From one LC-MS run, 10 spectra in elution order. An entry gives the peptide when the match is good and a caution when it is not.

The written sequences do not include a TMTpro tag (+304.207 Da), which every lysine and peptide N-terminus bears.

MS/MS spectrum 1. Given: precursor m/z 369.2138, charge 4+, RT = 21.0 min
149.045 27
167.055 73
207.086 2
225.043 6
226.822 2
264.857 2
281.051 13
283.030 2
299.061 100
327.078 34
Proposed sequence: M(ox)KGQETR
ID confidence: 60%
Ions assigned: no assignments

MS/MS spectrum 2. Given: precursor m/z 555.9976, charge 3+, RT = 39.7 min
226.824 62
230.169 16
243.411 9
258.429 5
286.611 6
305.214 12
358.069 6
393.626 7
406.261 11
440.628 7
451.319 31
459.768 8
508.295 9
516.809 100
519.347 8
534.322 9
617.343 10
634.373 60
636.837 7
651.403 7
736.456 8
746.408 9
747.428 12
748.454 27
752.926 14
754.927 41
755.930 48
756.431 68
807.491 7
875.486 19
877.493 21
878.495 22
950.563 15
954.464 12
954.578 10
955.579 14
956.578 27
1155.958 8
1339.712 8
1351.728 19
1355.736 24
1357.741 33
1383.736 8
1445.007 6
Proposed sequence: TLDQRPAEK
ID confidence: 99%
Modified residues: only the fixed ones
Mass error: +0.2 ppm
Backbone bonds with an ion: 6 of 8
Ions assigned:
226.824 62 n/a
230.169 16 n/a
243.411 9 n/a
258.429 5 n/a
286.611 6 n/a
305.214 12 whole tag
358.069 6 n/a
393.626 7 n/a
406.261 11 b1
440.628 7 n/a
451.319 31 y1
459.768 8 b5++
508.295 9 b6++
516.809 100 y6++
519.347 8 b2
534.322 9 n/a
617.343 10 n/a
634.373 60 b3
636.837 7 n/a
651.403 7 y3
736.456 8 n/a
746.408 9 n/a
747.428 12 n/a
748.454 27 y4
752.926 14 n/a
754.927 41 n/a
755.930 48 n/a
756.431 68 n/a
807.491 7 n/a
875.486 19 n/a
877.493 21 n/a
878.495 22 n/a
950.563 15 n/a
954.464 12 n/a
954.578 10 n/a
955.579 14 n/a
956.578 27 n/a
1155.958 8 n/a
1339.712 8 n/a
1351.728 19 n/a
1355.736 24 n/a
1357.741 33 n/a
1383.736 8 n/a
1445.007 6 n/a

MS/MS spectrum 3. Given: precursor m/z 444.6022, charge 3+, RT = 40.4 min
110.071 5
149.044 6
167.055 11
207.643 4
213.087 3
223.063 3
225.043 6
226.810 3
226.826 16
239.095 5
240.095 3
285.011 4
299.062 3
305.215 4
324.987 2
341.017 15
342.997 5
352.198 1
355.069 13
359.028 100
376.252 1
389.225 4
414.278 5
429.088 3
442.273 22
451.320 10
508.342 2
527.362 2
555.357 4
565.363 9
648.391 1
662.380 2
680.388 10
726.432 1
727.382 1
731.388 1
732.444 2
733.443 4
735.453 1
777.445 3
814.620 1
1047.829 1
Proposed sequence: HLPDGGK
ID confidence: 99%
Modified residues: only the fixed ones
Mass error: -0.5 ppm
Backbone bonds with an ion: 6 of 6
Ions assigned:
110.071 5 H immonium
149.044 6 n/a
167.055 11 n/a
207.643 4 n/a
213.087 3 n/a
223.063 3 n/a
225.043 6 n/a
226.810 3 n/a
226.826 16 n/a
239.095 5 n/a
240.095 3 n/a
285.011 4 n/a
299.062 3 n/a
305.215 4 whole tag
324.987 2 n/a
341.017 15 n/a
342.997 5 n/a
352.198 1 n/a
355.069 13 n/a
359.028 100 n/a
376.252 1 n/a
389.225 4 y5++
414.278 5 a1
429.088 3 n/a
442.273 22 b1
451.320 10 y1
508.342 2 y2
527.362 2 a2
555.357 4 b2
565.363 9 y3
648.391 1 n/a
662.380 2 y4-H2O
680.388 10 y4
726.432 1 n/a
727.382 1 n/a
731.388 1 n/a
732.444 2 n/a
733.443 4 n/a
735.453 1 n/a
777.445 3 y5
814.620 1 n/a
1047.829 1 n/a

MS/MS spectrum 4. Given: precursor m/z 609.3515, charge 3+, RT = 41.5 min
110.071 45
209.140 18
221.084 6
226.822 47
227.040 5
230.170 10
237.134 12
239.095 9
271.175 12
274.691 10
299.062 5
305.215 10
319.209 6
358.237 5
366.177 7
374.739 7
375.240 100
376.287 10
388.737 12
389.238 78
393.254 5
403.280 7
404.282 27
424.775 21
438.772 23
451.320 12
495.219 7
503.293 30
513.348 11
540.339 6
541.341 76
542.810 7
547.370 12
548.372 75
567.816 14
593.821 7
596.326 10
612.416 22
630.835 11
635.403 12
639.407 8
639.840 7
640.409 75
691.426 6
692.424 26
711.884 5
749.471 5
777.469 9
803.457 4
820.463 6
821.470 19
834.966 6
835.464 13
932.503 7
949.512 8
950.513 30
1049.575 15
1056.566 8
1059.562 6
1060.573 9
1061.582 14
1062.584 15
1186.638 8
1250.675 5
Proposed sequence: VHVHVEEGSPK
ID confidence: 99%
Modified residues: only the fixed ones
Mass error: -0.9 ppm
Backbone bonds with an ion: 10 of 10
Ions assigned:
110.071 45 H immonium
209.140 18 int. HV-CO
221.084 6 n/a
226.822 47 n/a
227.040 5 n/a
230.170 10 n/a
237.134 12 int. HV
239.095 9 n/a
271.175 12 b2++
274.691 10 y2++
299.062 5 n/a
305.215 10 whole tag
319.209 6 n/a
358.237 5 n/a
366.177 7 int. HVE
374.739 7 n/a
375.240 100 n/a
376.287 10 a1
388.737 12 n/a
389.238 78 b4++
393.254 5 n/a
403.280 7 n/a
404.282 27 b1
424.775 21 n/a
438.772 23 b5++
451.320 12 y1
495.219 7 int. HVEE
503.293 30 b6++
513.348 11 a2
540.339 6 n/a
541.341 76 b2
542.810 7 n/a
547.370 12 n/a
548.372 75 y2
567.816 14 b7++
593.821 7 y8++
596.326 10 b8++
612.416 22 a3
630.835 11 b9-H2O++
635.403 12 y3
639.407 8 n/a
639.840 7 b9++
640.409 75 b3
691.426 6 n/a
692.424 26 y4
711.884 5 y10++
749.471 5 a4
777.469 9 b4
803.457 4 y5-H2O
820.463 6 n/a
821.470 19 y5
834.966 6 n/a
835.464 13 n/a
932.503 7 y6-H2O
949.512 8 n/a
950.513 30 y6
1049.575 15 y7
1056.566 8 n/a
1059.562 6 n/a
1060.573 9 n/a
1061.582 14 n/a
1062.584 15 n/a
1186.638 8 y8
1250.675 5 n/a

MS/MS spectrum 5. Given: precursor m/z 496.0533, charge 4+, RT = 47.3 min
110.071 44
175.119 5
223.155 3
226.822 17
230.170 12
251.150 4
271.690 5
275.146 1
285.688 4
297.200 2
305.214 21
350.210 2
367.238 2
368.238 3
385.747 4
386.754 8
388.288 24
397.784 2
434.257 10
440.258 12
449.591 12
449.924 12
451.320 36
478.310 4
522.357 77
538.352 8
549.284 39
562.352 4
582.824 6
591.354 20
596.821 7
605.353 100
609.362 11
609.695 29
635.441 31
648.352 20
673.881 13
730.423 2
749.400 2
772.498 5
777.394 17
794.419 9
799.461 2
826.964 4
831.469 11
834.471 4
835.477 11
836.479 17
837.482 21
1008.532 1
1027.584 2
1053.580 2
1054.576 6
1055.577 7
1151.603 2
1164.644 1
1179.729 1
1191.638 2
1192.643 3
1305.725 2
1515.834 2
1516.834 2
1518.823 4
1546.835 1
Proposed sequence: EDVEKHLAK
ID confidence: 99%
Modified residues: only the fixed ones
Mass error: +0.8 ppm
Backbone bonds with an ion: 8 of 8
Ions assigned:
110.071 44 H immonium
175.119 5 n/a
223.155 3 int. HL-CO
226.822 17 n/a
230.170 12 n/a
251.150 4 int. HL
271.690 5 n/a
275.146 1 n/a
285.688 4 n/a
297.200 2 n/a
305.214 21 whole tag
350.210 2 n/a
367.238 2 n/a
368.238 3 n/a
385.747 4 n/a
386.754 8 y4++
388.288 24 n/a
397.784 2 n/a
434.257 10 b1
440.258 12 n/a
449.591 12 b6+++
449.924 12 b6+++ M+1
451.320 36 y1
478.310 4 y7+++
522.357 77 y2
538.352 8 n/a
549.284 39 b2
562.352 4 int. EK
582.824 6 n/a
591.354 20 n/a
596.821 7 n/a
605.353 100 b5++
609.362 11 n/a
609.695 29 n/a
635.441 31 y3
648.352 20 b3
673.881 13 b6++
730.423 2 b7++
749.400 2 a4
772.498 5 y4
777.394 17 b4
794.419 9 n/a
799.461 2 n/a
826.964 4 n/a
831.469 11 n/a
834.471 4 n/a
835.477 11 n/a
836.479 17 n/a
837.482 21 n/a
1008.532 1 n/a
1027.584 2 n/a
1053.580 2 n/a
1054.576 6 n/a
1055.577 7 n/a
1151.603 2 n/a
1164.644 1 n/a
1179.729 1 n/a
1191.638 2 n/a
1192.643 3 n/a
1305.725 2 n/a
1515.834 2 n/a
1516.834 2 n/a
1518.823 4 n/a
1546.835 1 n/a

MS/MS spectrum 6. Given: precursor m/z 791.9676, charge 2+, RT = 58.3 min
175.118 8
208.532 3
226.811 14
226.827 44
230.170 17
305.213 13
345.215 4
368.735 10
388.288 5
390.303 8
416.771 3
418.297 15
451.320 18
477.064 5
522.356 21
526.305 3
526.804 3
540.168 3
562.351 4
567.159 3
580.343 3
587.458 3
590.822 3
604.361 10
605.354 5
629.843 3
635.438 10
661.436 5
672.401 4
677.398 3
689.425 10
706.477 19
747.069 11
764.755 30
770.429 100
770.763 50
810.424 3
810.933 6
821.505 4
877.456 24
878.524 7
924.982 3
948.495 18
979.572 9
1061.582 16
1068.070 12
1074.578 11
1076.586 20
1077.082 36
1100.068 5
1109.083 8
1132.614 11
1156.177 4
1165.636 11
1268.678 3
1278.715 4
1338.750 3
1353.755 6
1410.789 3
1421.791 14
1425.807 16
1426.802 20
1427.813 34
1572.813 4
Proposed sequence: LGETGDAIAK
ID confidence: 99%
Modified residues: only the fixed ones
Mass error: -1.1 ppm
Backbone bonds with an ion: 8 of 9
Ions assigned:
175.118 8 n/a
208.532 3 n/a
226.811 14 n/a
226.827 44 n/a
230.170 17 n/a
305.213 13 whole tag
345.215 4 n/a
368.735 10 n/a
388.288 5 n/a
390.303 8 a1
416.771 3 n/a
418.297 15 b1
451.320 18 y1
477.064 5 n/a
522.356 21 y2
526.305 3 n/a
526.804 3 n/a
540.168 3 n/a
562.351 4 n/a
567.159 3 n/a
580.343 3 n/a
587.458 3 n/a
590.822 3 n/a
604.361 10 b3
605.354 5 n/a
629.843 3 n/a
635.438 10 y3
661.436 5 n/a
672.401 4 n/a
677.398 3 n/a
689.425 10 n/a
706.477 19 y4
747.069 11 n/a
764.755 30 n/a
770.429 100 n/a
770.763 50 n/a
810.424 3 n/a
810.933 6 n/a
821.505 4 y5
877.456 24 b6
878.524 7 y6
924.982 3 n/a
948.495 18 b7
979.572 9 y7
1061.582 16 b8
1068.070 12 n/a
1074.578 11 n/a
1076.586 20 n/a
1077.082 36 n/a
1100.068 5 n/a
1109.083 8 n/a
1132.614 11 b9
1156.177 4 n/a
1165.636 11 y9
1268.678 3 n/a
1278.715 4 n/a
1338.750 3 n/a
1353.755 6 n/a
1410.789 3 n/a
1421.791 14 n/a
1425.807 16 n/a
1426.802 20 n/a
1427.813 34 n/a
1572.813 4 n/a

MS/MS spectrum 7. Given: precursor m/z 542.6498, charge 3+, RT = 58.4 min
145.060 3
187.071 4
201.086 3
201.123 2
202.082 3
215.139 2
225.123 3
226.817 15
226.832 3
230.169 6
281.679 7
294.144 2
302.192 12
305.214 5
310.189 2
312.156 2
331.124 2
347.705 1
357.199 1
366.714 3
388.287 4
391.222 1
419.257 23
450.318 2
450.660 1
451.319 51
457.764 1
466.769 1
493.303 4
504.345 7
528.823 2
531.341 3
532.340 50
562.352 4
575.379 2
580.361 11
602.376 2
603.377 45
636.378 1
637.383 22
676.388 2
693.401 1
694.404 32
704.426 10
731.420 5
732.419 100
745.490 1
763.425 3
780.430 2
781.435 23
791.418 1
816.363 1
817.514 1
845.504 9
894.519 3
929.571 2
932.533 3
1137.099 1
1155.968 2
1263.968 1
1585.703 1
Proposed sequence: NIAELSGGEK
ID confidence: 99%
Modified residues: only the fixed ones
Mass error: -0.3 ppm
Backbone bonds with an ion: 9 of 9
Ions assigned:
145.060 3 int. SG
187.071 4 int. GE
201.086 3 int. AE
201.123 2 int. LS
202.082 3 int. SGG
215.139 2 n/a
225.123 3 n/a
226.817 15 n/a
226.832 3 n/a
230.169 6 n/a
281.679 7 y2-H2O++
294.144 2 n/a
302.192 12 n/a
305.214 5 whole tag
310.189 2 y3-H2O++
312.156 2 n/a
331.124 2 int. SGGE
347.705 1 y4++
357.199 1 n/a
366.714 3 n/a
388.287 4 n/a
391.222 1 y5++
419.257 23 b1
450.318 2 n/a
450.660 1 n/a
451.319 51 y1
457.764 1 n/a
466.769 1 n/a
493.303 4 n/a
504.345 7 a2
528.823 2 n/a
531.341 3 n/a
532.340 50 b2
562.352 4 y2-H2O
575.379 2 a3
580.361 11 y2
602.376 2 n/a
603.377 45 b3
636.378 1 n/a
637.383 22 y3
676.388 2 y4-H2O
693.401 1 n/a
694.404 32 y4
704.426 10 a4
731.420 5 n/a
732.419 100 b4
745.490 1 n/a
763.425 3 y5-H2O
780.430 2 n/a
781.435 23 y5
791.418 1 n/a
816.363 1 n/a
817.514 1 n/a
845.504 9 b5
894.519 3 y6
929.571 2 n/a
932.533 3 b6
1137.099 1 n/a
1155.968 2 n/a
1263.968 1 n/a
1585.703 1 n/a

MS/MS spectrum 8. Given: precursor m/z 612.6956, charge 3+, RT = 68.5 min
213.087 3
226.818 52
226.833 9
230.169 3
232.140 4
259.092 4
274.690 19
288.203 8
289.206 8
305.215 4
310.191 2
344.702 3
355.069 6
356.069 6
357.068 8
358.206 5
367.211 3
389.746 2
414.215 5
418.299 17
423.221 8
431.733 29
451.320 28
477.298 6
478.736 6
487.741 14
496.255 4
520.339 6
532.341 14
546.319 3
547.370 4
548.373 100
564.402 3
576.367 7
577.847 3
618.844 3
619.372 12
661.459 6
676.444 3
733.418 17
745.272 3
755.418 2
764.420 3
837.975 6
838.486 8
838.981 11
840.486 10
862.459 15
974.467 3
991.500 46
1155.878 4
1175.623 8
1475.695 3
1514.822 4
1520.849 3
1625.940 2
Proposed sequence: INSNEELALPK
ID confidence: 99%
Modified residues: only the fixed ones
Mass error: +0.0 ppm
Backbone bonds with an ion: 9 of 10
Ions assigned:
213.087 3 n/a
226.818 52 n/a
226.833 9 n/a
230.169 3 n/a
232.140 4 n/a
259.092 4 int. EE
274.690 19 y2++
288.203 8 n/a
289.206 8 n/a
305.215 4 whole tag
310.191 2 n/a
344.702 3 n/a
355.069 6 n/a
356.069 6 n/a
357.068 8 n/a
358.206 5 n/a
367.211 3 n/a
389.746 2 n/a
414.215 5 n/a
418.299 17 b1
423.221 8 n/a
431.733 29 n/a
451.320 28 y1
477.298 6 n/a
478.736 6 n/a
487.741 14 n/a
496.255 4 n/a
520.339 6 n/a
532.341 14 b2
546.319 3 n/a
547.370 4 n/a
548.373 100 y2
564.402 3 n/a
576.367 7 n/a
577.847 3 n/a
618.844 3 n/a
619.372 12 b3
661.459 6 y3
676.444 3 n/a
733.418 17 b4
745.272 3 n/a
755.418 2 n/a
764.420 3 n/a
837.975 6 n/a
838.486 8 n/a
838.981 11 n/a
840.486 10 n/a
862.459 15 b5
974.467 3 b6-NH3
991.500 46 b6
1155.878 4 n/a
1175.623 8 b8
1475.695 3 n/a
1514.822 4 n/a
1520.849 3 n/a
1625.940 2 n/a

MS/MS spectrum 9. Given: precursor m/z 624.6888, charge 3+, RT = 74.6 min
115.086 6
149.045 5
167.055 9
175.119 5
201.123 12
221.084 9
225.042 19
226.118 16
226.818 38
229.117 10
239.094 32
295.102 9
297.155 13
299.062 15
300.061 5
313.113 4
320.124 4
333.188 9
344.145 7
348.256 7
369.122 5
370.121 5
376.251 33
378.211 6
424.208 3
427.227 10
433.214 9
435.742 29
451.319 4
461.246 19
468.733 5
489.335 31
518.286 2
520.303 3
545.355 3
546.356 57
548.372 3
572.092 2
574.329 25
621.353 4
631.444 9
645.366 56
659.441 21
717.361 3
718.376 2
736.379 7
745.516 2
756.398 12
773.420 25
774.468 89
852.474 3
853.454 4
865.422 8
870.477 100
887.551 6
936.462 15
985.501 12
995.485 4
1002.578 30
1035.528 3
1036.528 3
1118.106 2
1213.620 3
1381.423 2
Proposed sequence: AIGIDIDPQAIQASR
ID confidence: 99%
Modified residues: only the fixed ones
Mass error: +0.5 ppm
Backbone bonds with an ion: 13 of 14
Ions assigned:
115.086 6 n/a
149.045 5 n/a
167.055 9 n/a
175.119 5 y1
201.123 12 int. ID-CO
221.084 9 n/a
225.042 19 n/a
226.118 16 int. PQ
226.818 38 n/a
229.117 10 int. ID
239.094 32 n/a
295.102 9 n/a
297.155 13 int. PQA
299.062 15 n/a
300.061 5 n/a
313.113 4 n/a
320.124 4 n/a
333.188 9 y3
344.145 7 int. DID
348.256 7 a1
369.122 5 n/a
370.121 5 n/a
376.251 33 b1
378.211 6 y7-H2O++
424.208 3 n/a
427.227 10 y8-NH3++
433.214 9 n/a
435.742 29 y8++
451.319 4 n/a
461.246 19 y4
468.733 5 n/a
489.335 31 b2
518.286 2 n/a
520.303 3 n/a
545.355 3 n/a
546.356 57 b3
548.372 3 n/a
572.092 2 n/a
574.329 25 y5
621.353 4 n/a
631.444 9 a4
645.366 56 y6
659.441 21 b4
717.361 3 n/a
718.376 2 n/a
736.379 7 n/a
745.516 2 n/a
756.398 12 y7-NH3
773.420 25 y7
774.468 89 b5
852.474 3 y8-H2O
853.454 4 y8-NH3
865.422 8 n/a
870.477 100 y8
887.551 6 b6
936.462 15 n/a
985.501 12 y9
995.485 4 n/a
1002.578 30 b7
1035.528 3 n/a
1036.528 3 n/a
1118.106 2 n/a
1213.620 3 y11
1381.423 2 n/a

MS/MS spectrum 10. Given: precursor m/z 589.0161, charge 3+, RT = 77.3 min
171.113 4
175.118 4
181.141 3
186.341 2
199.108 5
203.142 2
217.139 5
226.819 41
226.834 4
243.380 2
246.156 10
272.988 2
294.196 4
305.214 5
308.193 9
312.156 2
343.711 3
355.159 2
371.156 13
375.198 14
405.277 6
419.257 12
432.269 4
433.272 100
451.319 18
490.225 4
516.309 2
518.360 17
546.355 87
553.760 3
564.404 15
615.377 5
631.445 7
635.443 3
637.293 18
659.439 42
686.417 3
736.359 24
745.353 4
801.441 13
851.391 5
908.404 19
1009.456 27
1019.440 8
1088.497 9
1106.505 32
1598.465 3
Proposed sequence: NPVADLDTALK
ID confidence: 90%
Modified residues: only the fixed ones
Mass error: -0.8 ppm
Backbone bonds with an ion: 8 of 10
Ions assigned:
171.113 4 n/a
175.118 4 n/a
181.141 3 n/a
186.341 2 n/a
199.108 5 n/a
203.142 2 n/a
217.139 5 n/a
226.819 41 n/a
226.834 4 n/a
243.380 2 n/a
246.156 10 n/a
272.988 2 n/a
294.196 4 n/a
305.214 5 whole tag
308.193 9 n/a
312.156 2 n/a
343.711 3 n/a
355.159 2 n/a
371.156 13 n/a
375.198 14 n/a
405.277 6 n/a
419.257 12 b1
432.269 4 n/a
433.272 100 n/a
451.319 18 y1
490.225 4 n/a
516.309 2 b2
518.360 17 n/a
546.355 87 n/a
553.760 3 n/a
564.404 15 y2
615.377 5 b3
631.445 7 n/a
635.443 3 y3
637.293 18 n/a
659.439 42 n/a
686.417 3 b4
736.359 24 n/a
745.353 4 n/a
801.441 13 b5
851.391 5 n/a
908.404 19 n/a
1009.456 27 n/a
1019.440 8 n/a
1088.497 9 n/a
1106.505 32 n/a
1598.465 3 n/a
Likely interfering peptide: QLLPTGDVFDEAR/3 at m/z 588.99, with y1 175.118; y2 246.156; y3 375.198; y4 490.225; b2 546.355; y5 637.293; b3 659.439; y6 736.359; y7 851.391; y8 908.404; y9 1009.456; y10 1106.505

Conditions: Enzyme used for proteolysis: trypsin. Source instrument: Orbitrap Fusion Lumos.